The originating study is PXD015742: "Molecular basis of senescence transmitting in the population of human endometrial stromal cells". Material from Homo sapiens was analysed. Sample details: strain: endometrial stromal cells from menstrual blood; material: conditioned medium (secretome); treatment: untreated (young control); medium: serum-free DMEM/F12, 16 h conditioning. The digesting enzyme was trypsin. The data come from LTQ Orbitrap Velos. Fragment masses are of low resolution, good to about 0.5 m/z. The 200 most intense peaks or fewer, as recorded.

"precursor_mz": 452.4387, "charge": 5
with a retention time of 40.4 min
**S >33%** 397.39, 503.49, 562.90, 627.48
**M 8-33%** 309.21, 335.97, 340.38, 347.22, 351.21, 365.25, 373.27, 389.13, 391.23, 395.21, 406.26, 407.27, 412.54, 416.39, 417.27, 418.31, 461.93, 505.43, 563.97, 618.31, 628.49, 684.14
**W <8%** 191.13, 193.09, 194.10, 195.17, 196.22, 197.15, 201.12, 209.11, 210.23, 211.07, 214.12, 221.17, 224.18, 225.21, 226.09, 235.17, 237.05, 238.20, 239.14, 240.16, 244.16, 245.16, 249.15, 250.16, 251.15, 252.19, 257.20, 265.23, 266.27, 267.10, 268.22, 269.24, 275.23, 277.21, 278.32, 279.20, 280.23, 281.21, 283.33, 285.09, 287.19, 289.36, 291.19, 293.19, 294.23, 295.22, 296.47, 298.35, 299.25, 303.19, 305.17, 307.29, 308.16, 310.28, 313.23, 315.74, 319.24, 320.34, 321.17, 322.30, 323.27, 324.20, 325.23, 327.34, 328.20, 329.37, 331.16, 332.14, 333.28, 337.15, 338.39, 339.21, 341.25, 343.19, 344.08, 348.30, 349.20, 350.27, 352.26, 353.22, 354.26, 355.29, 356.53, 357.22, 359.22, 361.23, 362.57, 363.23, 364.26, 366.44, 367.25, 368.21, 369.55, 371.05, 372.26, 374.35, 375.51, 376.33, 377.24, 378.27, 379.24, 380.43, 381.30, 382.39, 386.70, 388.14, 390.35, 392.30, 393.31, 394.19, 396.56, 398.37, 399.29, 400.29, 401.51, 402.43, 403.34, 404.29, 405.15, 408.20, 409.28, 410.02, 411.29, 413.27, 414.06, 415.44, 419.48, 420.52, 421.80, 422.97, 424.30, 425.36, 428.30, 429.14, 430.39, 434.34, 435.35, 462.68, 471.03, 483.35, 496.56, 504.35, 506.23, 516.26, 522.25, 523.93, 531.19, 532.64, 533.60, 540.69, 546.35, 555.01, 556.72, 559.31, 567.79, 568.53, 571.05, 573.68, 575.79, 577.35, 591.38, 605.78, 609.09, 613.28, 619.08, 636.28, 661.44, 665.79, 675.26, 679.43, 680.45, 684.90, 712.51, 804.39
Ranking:
* SRPSFHPLSDELVNYVNKR: 0.99
Calculated monoisotopic mass: 2257.1604 Da
Precursor mass error: -1.4 ppm
Species: Homo sapiens
Neutral mass: 2257.157 Da
Fragment matches: b2 at 244.16, y2 at 303.19, y5++ at 340.38, y6++ at 397.39, y3 at 417.27, y3 isotope at 418.31, b8++ at 461.93, y8++ at 503.49, b9++ at 505.43, b10++ at 562.90, b11-H2O++ at 618.31, b11++ at 627.48, y5 at 679.43, y5 isotope at 680.45, b12++ at 684.14